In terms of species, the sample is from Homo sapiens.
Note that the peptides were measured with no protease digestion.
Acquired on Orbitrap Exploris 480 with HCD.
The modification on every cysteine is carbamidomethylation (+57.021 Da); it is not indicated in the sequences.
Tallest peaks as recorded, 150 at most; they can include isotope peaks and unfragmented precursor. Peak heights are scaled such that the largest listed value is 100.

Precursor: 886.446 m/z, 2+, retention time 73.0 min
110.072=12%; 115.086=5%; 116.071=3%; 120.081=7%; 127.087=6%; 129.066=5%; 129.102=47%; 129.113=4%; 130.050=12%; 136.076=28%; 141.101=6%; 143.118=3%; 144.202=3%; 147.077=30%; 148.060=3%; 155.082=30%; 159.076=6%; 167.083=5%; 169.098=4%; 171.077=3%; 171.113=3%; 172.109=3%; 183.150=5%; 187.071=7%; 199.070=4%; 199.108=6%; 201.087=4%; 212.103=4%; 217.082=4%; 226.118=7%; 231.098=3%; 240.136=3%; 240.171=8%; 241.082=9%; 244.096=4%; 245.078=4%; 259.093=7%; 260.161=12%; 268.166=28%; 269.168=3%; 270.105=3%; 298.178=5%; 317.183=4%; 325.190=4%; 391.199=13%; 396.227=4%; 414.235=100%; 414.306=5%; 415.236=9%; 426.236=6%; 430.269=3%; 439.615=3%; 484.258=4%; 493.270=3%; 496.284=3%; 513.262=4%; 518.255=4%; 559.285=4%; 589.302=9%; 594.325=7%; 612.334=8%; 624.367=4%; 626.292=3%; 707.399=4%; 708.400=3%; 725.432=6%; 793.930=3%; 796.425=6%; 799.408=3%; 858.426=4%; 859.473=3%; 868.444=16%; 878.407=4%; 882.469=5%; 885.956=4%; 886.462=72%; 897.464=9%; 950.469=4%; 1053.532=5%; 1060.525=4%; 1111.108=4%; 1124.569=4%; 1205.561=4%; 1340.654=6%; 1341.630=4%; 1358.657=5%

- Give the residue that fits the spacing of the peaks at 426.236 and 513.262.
  Gap 87.026: serine (S), residue mass 87.032.

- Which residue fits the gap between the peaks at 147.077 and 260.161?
  The difference is 113.084, which corresponds to leucine or isoleucine (L/I), residue mass 113.084.

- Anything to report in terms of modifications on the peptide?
  No modification to report.

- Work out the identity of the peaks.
  y1-H2O = 129.066, y1-NH3 = 130.050, y1 = 147.077, a2 = 171.113, b2 = 199.108, y2 = 260.161, int(PGL) = 268.166, int(PGL) M+1 = 269.168, y3 = 317.183, int(PLN) = 325.190, y4-H2O = 396.227, y4 = 414.235, y4 M+1 = 415.236, b4 = 426.236, b5 = 513.262, b6-H2O = 594.325, b6 = 612.334, b9 = 897.464, b11-H2O = 1053.532, b12-H2O = 1124.569, b14-NH3 = 1341.630, b14 = 1358.657

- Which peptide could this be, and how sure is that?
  {"TPLNSVLGDSSASEPGLQ": "high, 99%"}

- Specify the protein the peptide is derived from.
  Protein enabled homolog (ENAH, Q8N8S7), residues 275 to 292.

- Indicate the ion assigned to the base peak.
  m/z 414.235: y4, the last 4 residues (PGLQ), charge 1+.